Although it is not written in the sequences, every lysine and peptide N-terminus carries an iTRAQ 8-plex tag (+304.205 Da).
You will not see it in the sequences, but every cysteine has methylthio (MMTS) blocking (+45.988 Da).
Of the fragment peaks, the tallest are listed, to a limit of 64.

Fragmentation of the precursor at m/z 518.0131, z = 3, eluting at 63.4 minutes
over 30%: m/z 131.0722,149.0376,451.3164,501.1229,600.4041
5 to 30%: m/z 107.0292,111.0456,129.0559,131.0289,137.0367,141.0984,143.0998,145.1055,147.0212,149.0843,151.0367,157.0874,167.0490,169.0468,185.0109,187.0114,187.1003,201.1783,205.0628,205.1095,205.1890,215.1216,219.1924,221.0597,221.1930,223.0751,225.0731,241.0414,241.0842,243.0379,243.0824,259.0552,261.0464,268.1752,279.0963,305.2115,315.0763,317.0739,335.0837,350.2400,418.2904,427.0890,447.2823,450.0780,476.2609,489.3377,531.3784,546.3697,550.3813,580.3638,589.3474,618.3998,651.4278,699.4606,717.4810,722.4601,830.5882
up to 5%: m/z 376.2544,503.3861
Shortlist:
1. LLSVLATVK (prob. 0.99)
PTMs: only the fixed ones | Chemical formula: C58[13C]14H130N16[15N]2O18 | Matched intensity: 21% | Bonds covered: 8 of 8 | Order not shown by the fragments: none
Labelled peaks: 451.3164 y1 | 600.4041 b3-18 | 418.2904 b1 | 618.3998 b3 | 717.4810 b4 | 531.3784 b2 | 722.4601 y4 | 699.4606 b4-18 | 550.3813 y2 | 305.2115 intact tag | 651.4278 y3 | 503.3861 a2

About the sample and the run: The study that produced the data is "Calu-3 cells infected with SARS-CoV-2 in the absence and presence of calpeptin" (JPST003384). Source organism: Homo sapiens. The sample: strain: Calu-3; material: cells. Protease used: trypsin. Note that the instrument was TripleTOF 5600.